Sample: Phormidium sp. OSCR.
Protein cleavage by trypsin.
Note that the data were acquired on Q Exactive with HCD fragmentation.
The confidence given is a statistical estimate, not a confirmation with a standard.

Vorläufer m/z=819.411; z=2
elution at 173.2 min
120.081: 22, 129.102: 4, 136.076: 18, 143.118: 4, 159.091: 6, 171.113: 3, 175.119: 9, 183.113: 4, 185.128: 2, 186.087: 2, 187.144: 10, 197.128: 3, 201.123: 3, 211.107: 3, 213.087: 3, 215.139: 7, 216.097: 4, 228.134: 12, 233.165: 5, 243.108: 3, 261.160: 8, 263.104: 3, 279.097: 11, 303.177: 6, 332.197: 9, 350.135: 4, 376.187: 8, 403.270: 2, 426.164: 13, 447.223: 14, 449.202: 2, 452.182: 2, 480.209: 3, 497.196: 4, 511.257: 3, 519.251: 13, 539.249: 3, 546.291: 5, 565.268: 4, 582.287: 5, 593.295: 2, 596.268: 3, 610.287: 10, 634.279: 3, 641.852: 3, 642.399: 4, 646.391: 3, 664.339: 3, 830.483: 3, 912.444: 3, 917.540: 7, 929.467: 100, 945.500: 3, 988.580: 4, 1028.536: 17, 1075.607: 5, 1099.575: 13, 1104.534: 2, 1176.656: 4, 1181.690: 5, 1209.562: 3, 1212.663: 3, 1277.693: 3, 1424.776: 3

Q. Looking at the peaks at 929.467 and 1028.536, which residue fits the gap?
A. Taking the difference yields 99.069, in agreement with valine (V), residue mass 99.068.

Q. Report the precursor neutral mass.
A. 1636.807 Da; that is (m/z − 1.00728) times 2.

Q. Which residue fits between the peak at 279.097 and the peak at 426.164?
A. The distance between the peaks is 147.067, which fits the residue mass of phenylalanine (F), 147.068.

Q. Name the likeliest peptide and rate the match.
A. YDFLAVPVVDSEQR (confidence 0.99)

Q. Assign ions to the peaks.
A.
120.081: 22 immonium F, 129.102: 4 none, 136.076: 18 immonium Y, 143.118: 4 int(AV-28), 159.091: 6 none, 171.113: 3 int(AV), 175.119: 9 y1, 183.113: 4 none, 185.128: 2 int(LA), 186.087: 2 none, 187.144: 10 none, 197.128: 3 int(VP), 201.123: 3 none, 211.107: 3 none, 213.087: 3 none, 215.139: 7 none, 216.097: 4 none, 228.134: 12 none, 233.165: 5 int(FL-28), 243.108: 3 none, 261.160: 8 int(FL), 263.104: 3 int(DF), 279.097: 11 b2, 303.177: 6 y2, 332.197: 9 int(FLA), 350.135: 4 none, 376.187: 8 int(DFL), 403.270: 2 none, 426.164: 13 b3, 447.223: 14 int(DFLA), 449.202: 2 none, 452.182: 2 none, 480.209: 3 none, 497.196: 4 none, 511.257: 3 a4, 519.251: 13 y4, 539.249: 3 b4, 546.291: 5 none, 565.268: 4 none, 582.287: 5 none, 593.295: 2 none, 596.268: 3 none, 610.287: 10 b5, 634.279: 3 y5, 641.852: 3 none, 642.399: 4 none, 646.391: 3 none, 664.339: 3 none, 830.483: 3 none, 912.444: 3 y8-17, 917.540: 7 none, 929.467: 100 y8, 945.500: 3 none, 988.580: 4 none, 1028.536: 17 y9, 1075.607: 5 none, 1099.575: 13 y10, 1104.534: 2 none, 1176.656: 4 none, 1181.690: 5 none, 1209.562: 3 none, 1212.663: 3 y11, 1277.693: 3 none, 1424.776: 3 none